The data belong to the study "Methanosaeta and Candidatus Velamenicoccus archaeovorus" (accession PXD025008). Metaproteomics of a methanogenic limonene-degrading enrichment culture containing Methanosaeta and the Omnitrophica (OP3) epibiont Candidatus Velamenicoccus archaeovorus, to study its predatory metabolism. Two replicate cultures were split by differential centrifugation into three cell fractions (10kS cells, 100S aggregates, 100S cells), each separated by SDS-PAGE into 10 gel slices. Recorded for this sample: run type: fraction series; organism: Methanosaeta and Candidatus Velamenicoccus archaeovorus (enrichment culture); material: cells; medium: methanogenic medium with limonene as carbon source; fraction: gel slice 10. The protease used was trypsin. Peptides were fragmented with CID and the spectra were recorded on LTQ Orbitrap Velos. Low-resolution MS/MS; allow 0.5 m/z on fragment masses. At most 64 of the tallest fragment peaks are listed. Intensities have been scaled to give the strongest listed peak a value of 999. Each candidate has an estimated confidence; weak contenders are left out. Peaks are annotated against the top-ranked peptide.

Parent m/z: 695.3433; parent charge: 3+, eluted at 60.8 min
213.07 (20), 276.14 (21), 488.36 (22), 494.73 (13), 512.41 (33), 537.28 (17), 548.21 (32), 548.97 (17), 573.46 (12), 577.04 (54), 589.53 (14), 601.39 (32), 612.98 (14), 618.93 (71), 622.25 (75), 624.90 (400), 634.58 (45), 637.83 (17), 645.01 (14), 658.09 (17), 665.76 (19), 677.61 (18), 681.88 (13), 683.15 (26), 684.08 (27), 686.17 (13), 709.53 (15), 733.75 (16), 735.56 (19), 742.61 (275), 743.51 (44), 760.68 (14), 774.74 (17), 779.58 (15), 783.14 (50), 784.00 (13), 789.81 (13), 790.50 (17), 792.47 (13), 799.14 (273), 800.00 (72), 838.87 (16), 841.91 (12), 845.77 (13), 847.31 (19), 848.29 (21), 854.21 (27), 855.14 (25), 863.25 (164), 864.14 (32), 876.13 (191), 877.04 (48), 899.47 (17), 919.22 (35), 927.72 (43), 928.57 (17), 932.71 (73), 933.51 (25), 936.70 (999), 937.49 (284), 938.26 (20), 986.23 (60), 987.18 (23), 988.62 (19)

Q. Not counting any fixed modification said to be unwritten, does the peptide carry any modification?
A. No.

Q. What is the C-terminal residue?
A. R, that is, arginine.

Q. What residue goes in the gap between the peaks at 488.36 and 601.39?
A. A difference of 113.03 is observed; it matches leucine or isoleucine (L/I), residue mass 113.08.

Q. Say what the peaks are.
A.
* 512.41 = y8++
* 577.04 = y9++ +E
* 634.58 = y10++ +D
* 742.61 = y12++ +TD
* 799.14 = y13++ +L
* 863.25 = y14++ +Q
* 936.70 = y15++ +F
* 624.90 = y15+++
* 986.23 = y16++ +V
* 488.36 = b4
* 601.39 = b5 +L

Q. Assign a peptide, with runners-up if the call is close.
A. IVFQLTDDEGRSWQSFR [confident]

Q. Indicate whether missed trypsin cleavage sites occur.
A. 1 missed: after R11.

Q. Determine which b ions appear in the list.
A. b4 and b5.